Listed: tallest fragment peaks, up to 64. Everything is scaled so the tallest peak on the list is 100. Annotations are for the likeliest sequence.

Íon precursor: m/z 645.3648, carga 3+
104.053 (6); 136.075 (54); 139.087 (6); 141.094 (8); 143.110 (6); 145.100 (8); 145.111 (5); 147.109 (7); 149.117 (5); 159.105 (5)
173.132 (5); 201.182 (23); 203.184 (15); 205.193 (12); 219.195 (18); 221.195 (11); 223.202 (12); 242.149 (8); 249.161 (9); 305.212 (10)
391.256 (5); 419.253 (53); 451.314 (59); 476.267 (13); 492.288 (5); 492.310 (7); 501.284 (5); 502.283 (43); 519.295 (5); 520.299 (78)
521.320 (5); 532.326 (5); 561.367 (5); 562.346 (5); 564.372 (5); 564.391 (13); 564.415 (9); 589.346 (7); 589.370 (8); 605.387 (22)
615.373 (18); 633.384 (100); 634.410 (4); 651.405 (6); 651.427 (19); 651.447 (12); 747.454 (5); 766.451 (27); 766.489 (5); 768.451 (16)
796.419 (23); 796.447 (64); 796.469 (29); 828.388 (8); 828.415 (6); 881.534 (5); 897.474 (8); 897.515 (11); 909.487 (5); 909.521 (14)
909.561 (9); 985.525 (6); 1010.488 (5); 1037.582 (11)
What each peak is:
451.314 → y(1)
564.391 → y(2)
651.427 → y(3)
766.451 → y(4)
419.253 → b(1)
520.299 → b(2)
633.384 → b(3)
796.447 → b(4)
909.521 → b(5)
1037.582 → b(6)
634.410 → y(3)-NH3
502.283 → b(2)-H2O
615.373 → b(3)-H2O
391.256 → a(1)
492.310 → a(2)
605.387 → a(3)
768.451 → a(4)
881.534 → a(5)
242.149 → internal LQ
104.053 → M immonium
136.075 → Y immonium
305.212 → intact tag
ID: [iTRAQ8plex]-NTLYLQMDSLK[iTRAQ8plex] (confident, 99%)
Elemental formula: C72[13C]14H144N20[15N]2O25S | Calculated monoisotopic mass: 1933.0804 Da | Share of listed intensity explained: 63% | Bond coverage: 10 of 10 | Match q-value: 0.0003 | Observed mass: 1933.073 Da | Order not shown by the fragments: none

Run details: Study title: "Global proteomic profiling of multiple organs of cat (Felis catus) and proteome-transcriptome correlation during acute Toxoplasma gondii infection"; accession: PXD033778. organism=Felis catus. Conditions of this sample: time: 7 days post-infection. Digestion: trypsin. Data acquired on TripleTOF 5600.